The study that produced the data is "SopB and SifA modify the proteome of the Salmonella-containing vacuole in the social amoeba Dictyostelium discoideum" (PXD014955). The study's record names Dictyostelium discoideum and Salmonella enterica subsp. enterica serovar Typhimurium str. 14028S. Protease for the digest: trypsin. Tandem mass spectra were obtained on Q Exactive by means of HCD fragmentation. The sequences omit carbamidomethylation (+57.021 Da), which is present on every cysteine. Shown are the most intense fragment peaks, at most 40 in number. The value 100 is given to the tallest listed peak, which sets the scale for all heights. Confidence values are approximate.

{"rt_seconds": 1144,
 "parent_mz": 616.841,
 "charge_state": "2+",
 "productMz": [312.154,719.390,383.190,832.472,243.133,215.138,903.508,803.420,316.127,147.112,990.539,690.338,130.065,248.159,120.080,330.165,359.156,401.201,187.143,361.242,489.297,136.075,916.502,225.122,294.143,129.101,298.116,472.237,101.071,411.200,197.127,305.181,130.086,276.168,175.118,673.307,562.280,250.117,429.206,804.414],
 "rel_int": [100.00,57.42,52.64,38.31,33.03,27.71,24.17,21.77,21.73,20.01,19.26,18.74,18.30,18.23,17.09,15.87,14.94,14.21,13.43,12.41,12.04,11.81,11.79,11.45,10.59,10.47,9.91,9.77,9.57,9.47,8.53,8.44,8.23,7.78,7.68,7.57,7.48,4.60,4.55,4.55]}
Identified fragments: 312.154 b(3)-H2O; 719.390 y(6); 383.190 b(4)-H2O; 832.472 y(7); 243.133 b(2); 215.138 a(2); 903.508 y(8); 147.112 y(1); 990.539 y(9); 248.159 y(2); 330.165 b(3); 359.156 internal TEQ; 401.201 b(4); 361.242 y(3); 489.297 y(4); 225.122 b(2)-H2O; 129.101 y(1)-H2O; 472.237 internal ITEQ; 101.071 imm(Q); 130.086 y(1)-NH3
Interpretation: [+27.9949]-TLSAITEQITK
Assignment confidence: 90%
Chemical formula: C53H93N13O20
Calculated monoisotopic mass: 1231.6660 Da
Bond coverage: 8 of 10
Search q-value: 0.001
Protein: Conditioned medium factor receptor 1 (cmfB, Q9U641)
Location: 9-19
Taxon: Dictyostelium discoideum
Measured neutral mass: 1231.667 Da